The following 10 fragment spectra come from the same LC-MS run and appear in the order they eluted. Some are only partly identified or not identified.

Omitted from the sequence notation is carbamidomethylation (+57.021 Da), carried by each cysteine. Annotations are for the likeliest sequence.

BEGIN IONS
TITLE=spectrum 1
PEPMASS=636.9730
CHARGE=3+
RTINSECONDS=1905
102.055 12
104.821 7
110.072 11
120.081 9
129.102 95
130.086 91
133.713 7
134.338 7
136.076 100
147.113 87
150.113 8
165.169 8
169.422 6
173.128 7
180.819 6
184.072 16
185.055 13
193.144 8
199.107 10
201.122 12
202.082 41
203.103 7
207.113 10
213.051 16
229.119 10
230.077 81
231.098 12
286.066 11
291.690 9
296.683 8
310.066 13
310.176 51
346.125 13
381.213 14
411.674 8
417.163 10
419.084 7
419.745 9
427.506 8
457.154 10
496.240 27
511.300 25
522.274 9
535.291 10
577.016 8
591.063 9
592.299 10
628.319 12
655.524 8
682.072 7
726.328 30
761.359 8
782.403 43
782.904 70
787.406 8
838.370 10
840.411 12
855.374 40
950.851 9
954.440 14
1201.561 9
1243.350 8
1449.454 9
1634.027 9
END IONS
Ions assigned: y1 +K = 147.11, y2 +Y = 310.18, y3 +A = 381.21, y4 +D = 496.24, y6 +TE = 726.33, y7 +E = 855.37, y8 +V = 954.44, y13^2+ = 782.40, b2 +ND = 230.08, y1-H2O = 129.10, y1-NH3 = 130.09, b2-NH3 = 213.05, b7-NH3 = 838.37, a2 = 202.08, int(VE-CO) = 201.12, int(ET-CO) = 203.10, int(VE) = 229.12, int(ET) = 231.10, int(TED) = 346.13, int(TEDA) = 417.16, int(DDPE) = 457.15, int(PERK) = 511.30, immonium E = 102.06, immonium Y = 136.08, y13^2+ 13C = 782.90
Proposed peptides:
#1 NDDPERKVVETEDAYK at M+1 - secure, 99%
Modifications: none
Chemical formula: C80H126N22O32
Calculated mass: 1906.8908 Da
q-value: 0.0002
Neutral mass: 1907.897 Da (M+1 peak)

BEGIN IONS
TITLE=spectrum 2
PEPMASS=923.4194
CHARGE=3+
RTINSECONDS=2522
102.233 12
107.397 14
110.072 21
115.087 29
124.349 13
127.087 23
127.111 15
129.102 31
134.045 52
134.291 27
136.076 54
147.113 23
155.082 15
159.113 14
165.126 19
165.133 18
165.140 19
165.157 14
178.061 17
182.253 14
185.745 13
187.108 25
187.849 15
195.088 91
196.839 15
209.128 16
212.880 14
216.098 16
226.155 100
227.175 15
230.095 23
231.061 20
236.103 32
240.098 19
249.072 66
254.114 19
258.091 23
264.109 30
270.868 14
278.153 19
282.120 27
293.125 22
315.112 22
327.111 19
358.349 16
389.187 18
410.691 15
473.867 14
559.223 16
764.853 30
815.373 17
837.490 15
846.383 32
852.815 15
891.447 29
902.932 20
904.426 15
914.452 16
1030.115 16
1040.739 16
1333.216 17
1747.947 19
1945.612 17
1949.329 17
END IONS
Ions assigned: y1 +D = 134.05, y2 +D = 249.07, b2 +KP = 226.16, b16^2+ = 764.85, b17^2+ +Y = 846.38, b18^2+ +L = 902.93, y2-H2O = 231.06, b2-NH3 = 209.13, int(GPC) = 315.11, immonium H = 110.07, immonium Y = 136.08
Proposed peptides:
#1 KPHSSTTTNGTSGTNGYLLTGPCSVDD at M+1 - uncertain, 60%
Neutral mass: 2767.236 Da (M+1 peak)

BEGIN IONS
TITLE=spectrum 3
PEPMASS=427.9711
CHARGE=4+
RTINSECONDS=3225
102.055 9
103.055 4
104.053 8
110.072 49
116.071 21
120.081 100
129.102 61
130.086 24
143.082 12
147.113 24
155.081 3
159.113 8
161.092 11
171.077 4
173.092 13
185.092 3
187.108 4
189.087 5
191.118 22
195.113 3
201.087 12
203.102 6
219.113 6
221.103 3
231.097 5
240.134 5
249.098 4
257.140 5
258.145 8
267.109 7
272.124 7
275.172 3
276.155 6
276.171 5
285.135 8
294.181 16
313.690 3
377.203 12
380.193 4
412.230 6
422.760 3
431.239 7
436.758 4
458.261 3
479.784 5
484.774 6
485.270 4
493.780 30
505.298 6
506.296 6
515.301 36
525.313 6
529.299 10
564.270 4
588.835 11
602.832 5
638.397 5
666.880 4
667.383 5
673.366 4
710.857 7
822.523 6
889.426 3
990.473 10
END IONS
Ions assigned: y1 +K = 147.11, y2 +F = 294.18, y3 +H = 431.24, y5 +LE = 673.37, y11^2+ = 710.86, b2 +VS = 187.11, y1-H2O = 129.10, y1-NH3 = 130.09, y2-H2O = 276.17, a2 = 159.11, int(LEH) = 380.19, immonium E = 102.06, immonium M = 104.05, immonium H = 110.07, immonium F = 120.08
Proposed peptides:
#1 VSTTVREMMLEHFK at M+1 - probable, 90%
Modifications: none
Chemical formula: C74H122N20O22S2
Calculated mass: 1706.8484 Da
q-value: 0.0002
Neutral mass: 1707.855 Da (M+1 peak)

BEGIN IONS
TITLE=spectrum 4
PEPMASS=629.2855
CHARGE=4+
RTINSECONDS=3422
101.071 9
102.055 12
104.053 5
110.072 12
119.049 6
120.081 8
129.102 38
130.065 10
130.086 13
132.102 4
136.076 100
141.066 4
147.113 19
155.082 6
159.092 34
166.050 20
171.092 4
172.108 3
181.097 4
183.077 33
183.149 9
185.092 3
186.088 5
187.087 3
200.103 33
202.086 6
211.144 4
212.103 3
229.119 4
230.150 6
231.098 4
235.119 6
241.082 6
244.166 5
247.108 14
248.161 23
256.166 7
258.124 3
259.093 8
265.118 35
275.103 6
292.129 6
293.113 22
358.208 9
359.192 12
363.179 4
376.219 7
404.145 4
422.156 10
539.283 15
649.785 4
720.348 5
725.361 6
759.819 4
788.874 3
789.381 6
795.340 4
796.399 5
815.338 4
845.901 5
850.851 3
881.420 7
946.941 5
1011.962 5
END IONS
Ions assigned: y1 +K = 147.11, y2 +T = 248.16, y3 +Q = 376.22, y4 +Y = 539.28, y5 +W = 725.36, y6 +A = 796.40, y12^2+ = 720.35, y13^2+ +H = 788.87, y14^2+ +N = 845.90, y15^2+ +A = 881.42, y16^2+ +M = 946.94, b2 +AQ = 200.10, y1-H2O = 129.10, y1-NH3 = 130.09, y2-H2O = 230.15, y3-H2O = 358.21, y3-NH3 = 359.19, b2-NH3 = 183.08, b15-NH3^2+ = 850.85, a2 = 172.11, int(AN) = 186.09, int(EE-CO) = 231.10, int(EE-H2O) = 241.08, int(AW) = 258.12, int(EE) = 259.09, int(YE-CO) = 265.12, int(YE-H2O) = 275.10, int(QY) = 292.13, int(YE) = 293.11, int(YEE-H2O) = 404.15, int(YEE) = 422.16, immonium Q = 101.07, immonium E = 102.06, immonium M = 104.05, immonium H = 110.07, immonium Y = 136.08, immonium W = 159.09, y13^2+ 13C = 789.38
Proposed peptides:
#1 AQYEEMANHSRAEAEAWYQTK at M+1 - secure, 99%
Modifications: none
Chemical formula: C108H157N31O37S
Calculated mass: 2512.1077 Da
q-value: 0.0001
Neutral mass: 2513.113 Da (M+1 peak)

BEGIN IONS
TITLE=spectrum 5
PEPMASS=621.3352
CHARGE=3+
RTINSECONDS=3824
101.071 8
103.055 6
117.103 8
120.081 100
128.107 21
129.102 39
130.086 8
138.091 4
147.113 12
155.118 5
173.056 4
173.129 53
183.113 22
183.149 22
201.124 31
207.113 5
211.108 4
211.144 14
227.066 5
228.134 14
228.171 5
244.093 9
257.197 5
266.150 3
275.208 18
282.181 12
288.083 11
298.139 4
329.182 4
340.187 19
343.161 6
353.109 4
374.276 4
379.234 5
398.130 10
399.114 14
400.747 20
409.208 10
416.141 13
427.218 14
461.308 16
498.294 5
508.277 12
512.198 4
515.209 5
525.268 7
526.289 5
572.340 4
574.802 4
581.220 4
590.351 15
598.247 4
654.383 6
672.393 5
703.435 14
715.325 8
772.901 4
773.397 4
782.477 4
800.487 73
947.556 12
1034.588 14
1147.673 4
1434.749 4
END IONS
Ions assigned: y1 +K = 147.11, y2 +K = 275.21, y3 +V = 374.28, y4 +S = 461.31, y5 +E = 590.35, y6 +L = 703.44, y7 +P = 800.49, y7^2+ = 400.75, y8 +F = 947.56, y9 +S = 1034.59, y10 +L = 1147.67, y13 +DGD = 1434.75, b2 +VT = 201.12, b7 = 715.33, y1-H2O = 129.10, y1-NH3 = 130.09, y2-H2O = 257.20, y5-H2O = 572.34, y7-H2O = 782.48, y14-H2O^2+ = 772.90, y14-NH3^2+ = 773.40, b2-H2O = 183.11, b3-H2O = 282.18, b5-H2O = 525.27, a2 = 173.13, int(DG) = 173.06, int(PL-CO) = 183.15, int(PL) = 211.14, int(VQ) = 228.13, int(VK) = 228.17, int(QD) = 244.09, int(DGD) = 288.08, int(TVQ) = 329.18, int(PLE) = 340.19, int(VQD) = 343.16, int(QDGD) = 416.14, int(PLES) = 427.22, int(PLESV) = 526.29, int(PLESVK) = 654.38, immonium Q = 101.07, immonium F = 120.08
Proposed peptides:
#1 VTVQDGDLSFPLESVKK - secure, 99%
Modifications: none
Chemical formula: C83H136N20O28
Calculated mass: 1860.9833 Da
Error: +0.3 ppm
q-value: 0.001
Neutral mass: 1860.984 Da
Termini: one end was not made by the enzyme

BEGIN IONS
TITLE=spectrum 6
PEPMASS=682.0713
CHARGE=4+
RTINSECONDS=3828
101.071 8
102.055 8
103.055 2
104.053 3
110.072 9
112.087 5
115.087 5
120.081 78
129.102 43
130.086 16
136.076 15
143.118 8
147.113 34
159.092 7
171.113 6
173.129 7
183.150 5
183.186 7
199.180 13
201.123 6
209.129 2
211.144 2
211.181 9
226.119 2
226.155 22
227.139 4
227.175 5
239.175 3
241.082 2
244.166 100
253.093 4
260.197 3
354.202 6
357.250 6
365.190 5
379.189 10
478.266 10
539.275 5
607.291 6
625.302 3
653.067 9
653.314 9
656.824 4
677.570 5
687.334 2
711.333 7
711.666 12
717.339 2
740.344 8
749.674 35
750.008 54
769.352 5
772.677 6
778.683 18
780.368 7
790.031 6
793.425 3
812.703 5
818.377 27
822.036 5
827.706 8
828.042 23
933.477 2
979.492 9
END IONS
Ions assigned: y1 +K = 147.11, y2 +P = 244.17, y4 +SF = 478.27, y22^4+ = 653.07, b7^2+ = 379.19, b11^2+ = 607.29, b12^2+ +V = 656.82, b14^3+ +FR = 539.28, b16^3+ +EE = 625.30, b18^3+ +EE = 711.33, b19^3+ +D = 749.67, b20^3+ +S = 778.68, b21^3+ +F = 827.71, y1-H2O = 129.10, y1-NH3 = 130.09, y2-H2O = 226.16, y2-NH3 = 227.14, b7-NH3 = 740.34, p-NH3^4+ = 677.57, immonium Q = 101.07, immonium E = 102.06, immonium M = 104.05, immonium R-NH3 = 112.09, immonium F = 120.08, y22^4+ 13C = 653.31, b18^3+ 13C = 711.67, b19^3+ 13C = 750.01, b21^3+ 13C = 828.04
Proposed peptides:
#1 DGRSGQRPVMEVFREEEEDSFPK at M+1 - probable, 90%
Modifications: none
Chemical formula: C115H178N34O41S
Calculated mass: 2723.2609 Da
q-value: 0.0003
Neutral mass: 2724.256 Da (M+1 peak)

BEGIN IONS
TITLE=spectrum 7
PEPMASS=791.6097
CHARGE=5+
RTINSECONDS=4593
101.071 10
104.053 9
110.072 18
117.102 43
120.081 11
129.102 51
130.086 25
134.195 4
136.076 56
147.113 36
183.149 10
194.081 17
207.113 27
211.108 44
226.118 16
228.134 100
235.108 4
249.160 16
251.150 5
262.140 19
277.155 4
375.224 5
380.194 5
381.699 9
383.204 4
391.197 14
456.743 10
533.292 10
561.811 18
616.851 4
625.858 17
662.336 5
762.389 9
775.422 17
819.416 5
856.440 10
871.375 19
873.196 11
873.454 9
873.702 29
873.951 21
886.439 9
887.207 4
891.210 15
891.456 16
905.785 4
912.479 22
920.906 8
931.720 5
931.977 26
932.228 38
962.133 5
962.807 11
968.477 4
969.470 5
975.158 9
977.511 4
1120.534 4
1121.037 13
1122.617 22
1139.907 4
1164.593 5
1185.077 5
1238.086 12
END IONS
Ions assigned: y1 +K = 147.11, y2 +D = 262.14, y3 +L = 375.22, y5 +AS = 533.29, y6 +E = 662.34, y7 +L = 775.42, y8 +H = 912.48, y8^2+ = 456.74, y10 +PL = 1122.62, y10^2+ = 561.81, y11^2+ +K = 625.86, b2 +VQ = 228.13, b3 +Y = 391.20, y1-H2O = 129.10, y1-NH3 = 130.09, y11-H2O^2+ = 616.85, y17-H2O^2+ = 977.51, b2-NH3 = 211.11, int(YA-CO) = 207.11, int(PQ) = 226.12, int(YA) = 235.11, int(LH) = 251.15, int(HLE) = 380.19, int(PER) = 383.20, immonium Q = 101.07, immonium M = 104.05, immonium H = 110.07, immonium F = 120.08, immonium Y = 136.08
Proposed peptides:
#1 VQYAPERPGPQPTAETTRQFLMSDKPLHLEASLDK at M+3 - probable, 85%
Modifications: none
Chemical formula: C174H276N48O55S
Calculated mass: 3949.9996 Da
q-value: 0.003
Neutral mass: 3953.012 Da (M+3 peak)

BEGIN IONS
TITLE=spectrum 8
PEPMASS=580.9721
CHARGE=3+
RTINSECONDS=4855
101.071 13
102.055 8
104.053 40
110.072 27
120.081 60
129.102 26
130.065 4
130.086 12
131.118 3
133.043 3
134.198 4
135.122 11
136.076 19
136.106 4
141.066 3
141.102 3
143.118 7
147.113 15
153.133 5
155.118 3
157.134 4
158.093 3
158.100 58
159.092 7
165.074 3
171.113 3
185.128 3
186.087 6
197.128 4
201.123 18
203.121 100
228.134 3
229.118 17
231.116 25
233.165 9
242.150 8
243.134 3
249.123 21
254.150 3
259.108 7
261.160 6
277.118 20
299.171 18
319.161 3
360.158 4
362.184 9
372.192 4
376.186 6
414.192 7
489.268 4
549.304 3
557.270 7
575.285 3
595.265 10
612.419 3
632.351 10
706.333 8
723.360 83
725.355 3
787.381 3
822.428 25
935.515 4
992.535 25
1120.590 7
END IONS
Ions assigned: y1 +K = 147.11, y5 = 723.36, y5^2+ = 362.18, y6 +V = 822.43, y7 +I = 935.52, y8 +G = 992.54, y9 +Q = 1120.59, b2 +MV = 231.12, b3 +E = 360.16, y1-H2O = 129.10, y1-NH3 = 130.09, y5-NH3 = 706.33, b7-H2O = 787.38, a2 = 203.12, int(GI-CO) = 143.12, int(QG-CO) = 158.09, int(GI) = 171.11, int(QG) = 186.09, int(VP) = 197.13, int(VE-CO) = 201.12, int(VE) = 229.12, int(FL-CO) = 233.17, int(LQ) = 242.15, int(EF-CO) = 249.12, int(EF-H2O) = 259.11, int(FL) = 261.16, int(EF) = 277.12, int(LQG) = 299.17, int(VEF) = 376.19, int(PCR) = 414.19, int(VEFL) = 489.27, immonium Q = 101.07, immonium E = 102.06, immonium M = 104.05, immonium F = 120.08, immonium C(cam) = 133.04, immonium Y = 136.08
Proposed peptides:
#1 MVEFLQGIVPCRYK at M+1 - secure, 99%
Modifications: only the fixed ones
Chemical formula: C79H126N20O20S2
Calculated mass: 1738.8899 Da
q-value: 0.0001
Neutral mass: 1739.894 Da (M+1 peak)

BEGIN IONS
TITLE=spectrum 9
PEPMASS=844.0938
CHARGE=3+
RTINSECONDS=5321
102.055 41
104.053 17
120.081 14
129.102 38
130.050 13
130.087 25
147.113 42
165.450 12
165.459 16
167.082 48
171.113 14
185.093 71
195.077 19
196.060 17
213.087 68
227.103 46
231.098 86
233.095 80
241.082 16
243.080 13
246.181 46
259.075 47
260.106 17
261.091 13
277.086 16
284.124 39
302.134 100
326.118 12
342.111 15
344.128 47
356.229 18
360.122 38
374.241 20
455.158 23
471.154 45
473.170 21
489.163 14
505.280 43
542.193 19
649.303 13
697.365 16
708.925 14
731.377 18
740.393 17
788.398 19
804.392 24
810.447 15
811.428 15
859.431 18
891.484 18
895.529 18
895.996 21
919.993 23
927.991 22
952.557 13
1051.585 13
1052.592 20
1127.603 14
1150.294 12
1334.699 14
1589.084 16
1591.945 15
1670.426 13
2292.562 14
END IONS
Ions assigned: y1 +K = 147.11, y2 +V = 246.18, y3 +Q = 374.24, y4 +M = 505.28, y6 +PE = 731.38, y7 +G = 788.40, y8 +A = 859.43, y17^2+ = 891.48, y18^2+ +G = 919.99, b2 +EM[Oxidation] = 277.09, y1-H2O = 129.10, y1-NH3 = 130.09, y3-H2O = 356.23, b2-CH4SO = 213.09, b2-H2O = 259.08, b3-H2O = 360.12, b4-H2O = 489.16, a1 = 102.06, int(GPE) = 284.12, int(TEA) = 302.13, immonium M = 104.05
Proposed peptides:
#1 EM[Oxidation]TEALGPGTIRDLAVAGPEMQVK at M+1 - probable, 90%
Modifications: oxidation on M2
Chemical formula: C107H181N29O37S2
Calculated mass: 2528.2615 Da
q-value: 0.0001
Neutral mass: 2529.260 Da (M+1 peak)

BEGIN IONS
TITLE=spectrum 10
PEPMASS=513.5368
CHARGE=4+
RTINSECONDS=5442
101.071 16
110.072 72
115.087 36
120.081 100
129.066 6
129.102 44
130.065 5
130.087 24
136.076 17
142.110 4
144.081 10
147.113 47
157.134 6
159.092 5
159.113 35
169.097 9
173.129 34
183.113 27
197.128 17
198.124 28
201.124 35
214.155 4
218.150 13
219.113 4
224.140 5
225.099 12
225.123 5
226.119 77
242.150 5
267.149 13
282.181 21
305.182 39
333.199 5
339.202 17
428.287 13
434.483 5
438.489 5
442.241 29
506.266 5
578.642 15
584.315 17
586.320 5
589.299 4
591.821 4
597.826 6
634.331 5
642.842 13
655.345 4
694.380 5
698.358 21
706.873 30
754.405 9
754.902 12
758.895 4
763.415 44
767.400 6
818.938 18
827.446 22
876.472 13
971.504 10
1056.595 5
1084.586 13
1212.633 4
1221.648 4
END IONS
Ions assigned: y1 +K = 147.11, y2 +A = 218.15, y3 +S = 305.18, y4 +H = 442.24, y11^2+ = 642.84, y12^2+ +Q = 706.87, y13^2+ +L = 763.42, y14^2+ +Q = 827.45, y15^3+ +P = 584.32, y15^4+ = 438.49, b2 +IS = 201.12, y1-H2O = 129.10, y1-NH3 = 130.09, y11-NH3^2+ = 634.33, y12-NH3^2+ = 698.36, y13-H2O^2+ = 754.41, y13-NH3^2+ = 754.90, y14-NH3^2+ = 818.94, b2-H2O = 183.11, b3-H2O = 282.18, a2 = 173.13, int(VP) = 197.13, int(PQ-CO) = 198.12, int(QL-CO) = 214.16, int(HS) = 225.10, int(PQ) = 226.12, int(QL) = 242.15, int(PQL) = 339.20, immonium Q = 101.07, immonium H = 110.07, immonium W = 159.09
Proposed peptides:
#1 ISVPQLQNTVRSWVHSAK at M+1 - secure, 99%
Modifications: none
Chemical formula: C91H148N28O26
Calculated mass: 2049.1120 Da
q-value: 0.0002
Neutral mass: 2050.118 Da (M+1 peak)

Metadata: The sample under study is from Mus musculus. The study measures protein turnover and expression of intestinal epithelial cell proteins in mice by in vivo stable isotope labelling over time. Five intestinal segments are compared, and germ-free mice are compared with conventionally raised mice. Experimental condition: fraction: SAX fraction pH 3. Protein digestion was performed with trypsin. Fragment ions were generated by HCD.